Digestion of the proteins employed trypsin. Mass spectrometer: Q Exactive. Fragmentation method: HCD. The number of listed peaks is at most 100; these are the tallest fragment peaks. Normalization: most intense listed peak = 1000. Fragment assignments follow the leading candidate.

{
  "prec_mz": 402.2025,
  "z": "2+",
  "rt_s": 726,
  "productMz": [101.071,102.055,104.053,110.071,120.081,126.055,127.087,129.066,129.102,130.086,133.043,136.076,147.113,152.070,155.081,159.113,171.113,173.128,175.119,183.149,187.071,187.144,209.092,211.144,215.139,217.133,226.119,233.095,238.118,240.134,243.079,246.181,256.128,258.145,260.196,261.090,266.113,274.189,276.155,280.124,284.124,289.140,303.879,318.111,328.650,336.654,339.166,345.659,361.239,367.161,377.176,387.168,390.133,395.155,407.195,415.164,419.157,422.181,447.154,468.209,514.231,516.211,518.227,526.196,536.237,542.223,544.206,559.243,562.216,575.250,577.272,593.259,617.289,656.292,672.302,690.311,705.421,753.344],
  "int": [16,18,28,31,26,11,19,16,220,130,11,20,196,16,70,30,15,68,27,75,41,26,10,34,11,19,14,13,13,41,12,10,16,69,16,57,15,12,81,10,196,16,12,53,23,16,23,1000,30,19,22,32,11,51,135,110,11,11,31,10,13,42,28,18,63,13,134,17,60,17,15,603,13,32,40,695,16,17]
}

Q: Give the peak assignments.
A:
y6 2+ 345.659
y6 690.311
y5 593.259
y1-H2O 129.102
int. PGE 284.124
y1 147.113
y3 407.195
int. PGEME 544.206
y1-NH3 130.086
int. PGEM 415.164
y2 276.155
a2 183.149
int. PG 155.081
y2-H2O 258.145
y4 536.237
int. EM 261.090
int. GEM 318.111
int. GE 187.071
y6-H2O 672.302
b2 211.144
int. GEME 447.154
immonium M 104.053
y4-H2O 518.227
int. PG-CO 127.087
immonium E 102.055
y5-H2O 575.250
y6-H2O 2+ 336.654
int. PGE-H2O 266.113
int. EM-CO 233.095
int. EM-H2O 243.079
int. EME 390.133

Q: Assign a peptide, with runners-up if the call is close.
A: LPGEMEK
Confidence: very high, 99%

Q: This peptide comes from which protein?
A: Lysophospholipase-like protein 1 (LYPLAL1, Q5VWZ2), residues 229 to 235.

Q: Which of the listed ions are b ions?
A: b2.

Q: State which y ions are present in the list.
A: y1, y2, y3, y4, y5 and y6.

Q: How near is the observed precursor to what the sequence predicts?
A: The m/z should be 402.2020 in theory, so the error is +1.2 ppm.